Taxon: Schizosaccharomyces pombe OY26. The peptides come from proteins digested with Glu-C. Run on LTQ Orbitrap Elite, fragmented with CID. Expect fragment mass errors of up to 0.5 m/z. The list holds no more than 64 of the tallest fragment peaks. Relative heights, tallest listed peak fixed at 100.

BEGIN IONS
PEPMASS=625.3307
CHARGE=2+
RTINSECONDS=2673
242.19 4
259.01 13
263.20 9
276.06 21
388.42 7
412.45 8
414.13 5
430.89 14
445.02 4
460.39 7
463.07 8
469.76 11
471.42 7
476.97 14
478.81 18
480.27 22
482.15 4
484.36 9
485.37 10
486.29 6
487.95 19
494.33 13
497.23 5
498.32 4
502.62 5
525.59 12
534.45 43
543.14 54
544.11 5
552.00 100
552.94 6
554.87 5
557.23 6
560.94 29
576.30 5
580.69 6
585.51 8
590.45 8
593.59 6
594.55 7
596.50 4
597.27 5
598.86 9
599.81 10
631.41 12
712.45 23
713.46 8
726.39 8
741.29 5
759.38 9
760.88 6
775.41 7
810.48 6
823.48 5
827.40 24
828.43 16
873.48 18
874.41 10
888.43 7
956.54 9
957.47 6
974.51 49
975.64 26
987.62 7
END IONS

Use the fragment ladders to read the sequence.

Neutral precursor mass: 1248.647 Da, from m/z 625.3307 at charge 2+.

y ladder from the C-terminus, baseline water + proton = 19.018:
y2 263.20: +244.18 = a mass that would fit D + E, or F + P, or L/I + M, or M(+15.99) + P
y ion 631.41: +368.21 = a gap, not read here
y ion 759.38: +127.97 = K/Q
y ion 873.48: +114.10 = N
y ion 974.51: +101.03 = T
From the end of the y ladder to the whole peptide (MH+): 275.14 = a mass that would fit C(+57.02) + D, or F + K/Q, or K/Q + M(+15.99)

b ions, from the N-terminus, starting at a proton (1.007):
b2 276.06: +275.05 = a mass that would fit C(+57.02) + D, or F + K/Q, or K/Q + M(+15.99)
b ion 775.41: +499.35 = a gap, not read here
b ion 888.43: +113.02 = L/I
b ion 987.62: +99.19 = V
From the end of the b ladder to the whole peptide (MH+, less water): 244.02 = a mass that would fit D + E, or F + P, or L/I + M, or M(+15.99) + P

b 775.41 plus y 631.41 differs from the neutral mass plus two protons by 156.16 = R

Result: <275.05>TN(K/Q)RLV<244.18>, incomplete where a mass is shown. Any L could be I.

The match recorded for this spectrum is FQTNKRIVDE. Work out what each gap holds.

FQ weighs 275.127, for the gap of 275.05.
DE weighs 244.070, for the gap of 244.18.
Its calculated mass is 1248.646 Da, and the precursor gives 1248.647.

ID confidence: 99%
Ion assignments: y2 = 263.20; y5 = 631.41; y6 = 759.38; y7 = 873.48; y8 = 974.51; y8(2+) = 487.95; b2 = 276.06; b6 = 775.41; b7 = 888.43; b8 = 987.62; b8(2+) = 494.33; y8-H2O = 956.54; b2-NH3 = 259.01; y9-H2O(2+) or b9-H2O(2+) = 543.14; y9(2+) or b9(2+) = 552.00; y7+i = 874.41; y8+i = 975.64